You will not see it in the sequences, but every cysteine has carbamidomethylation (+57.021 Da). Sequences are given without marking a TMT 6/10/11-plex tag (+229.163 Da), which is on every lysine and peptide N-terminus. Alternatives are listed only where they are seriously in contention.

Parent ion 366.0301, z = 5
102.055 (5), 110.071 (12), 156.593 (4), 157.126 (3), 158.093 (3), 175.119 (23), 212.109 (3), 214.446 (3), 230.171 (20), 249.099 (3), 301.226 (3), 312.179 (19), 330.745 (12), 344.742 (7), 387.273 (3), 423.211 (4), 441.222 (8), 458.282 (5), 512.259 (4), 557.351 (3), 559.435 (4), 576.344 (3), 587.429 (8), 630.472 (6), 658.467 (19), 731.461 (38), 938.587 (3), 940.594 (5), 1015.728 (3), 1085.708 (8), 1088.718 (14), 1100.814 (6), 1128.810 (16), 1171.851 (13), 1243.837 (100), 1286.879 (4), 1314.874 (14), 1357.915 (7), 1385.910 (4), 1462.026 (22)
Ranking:
1) KALKDAAEHR (99%)
Theoretical neutral mass: 1825.1143 Da; Bond coverage: 8 of 9; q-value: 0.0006; Measured neutral mass: 1825.114 Da
Identified fragments: immonium E at 102.06, immonium H at 110.07, y2++ at 156.59, y1-NH3 at 158.09, y1 at 175.12, y3-H2O++ at 212.11, tag ion at 230.17, y2 at 312.18, y3-H2O at 423.21, y3 at 441.22, y4 at 512.26, a1 at 559.44, b1 at 587.43, a2 at 630.47, b2 at 658.47, a4 at 1100.81, b4 at 1128.81, b5 at 1243.84, a6 at 1286.88, b6 at 1314.87, a7 at 1357.92, b7 at 1385.91

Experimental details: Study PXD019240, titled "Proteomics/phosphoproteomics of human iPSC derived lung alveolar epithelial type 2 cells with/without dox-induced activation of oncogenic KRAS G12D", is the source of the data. Source species: Homo sapiens. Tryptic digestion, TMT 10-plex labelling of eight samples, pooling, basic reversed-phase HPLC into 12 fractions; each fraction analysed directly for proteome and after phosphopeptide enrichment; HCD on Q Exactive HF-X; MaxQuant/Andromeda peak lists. The sample: strain: iPSC line with NKX2-1 GFP and SFTPC tdTomato reporters; material: iPSC-derived alveolar epithelial type 2 cells; genotype: doxycycline-inducible KRAS G12D in AAVS1; extract: whole proteome; tmt mix: doxycycline vs vehicle. Proteins were subjected to digestion with trypsin. Acquisition was done on Q Exactive HF-X. Processing: isotope clusters collapsed and converted to charge 1; other peaks left as measured.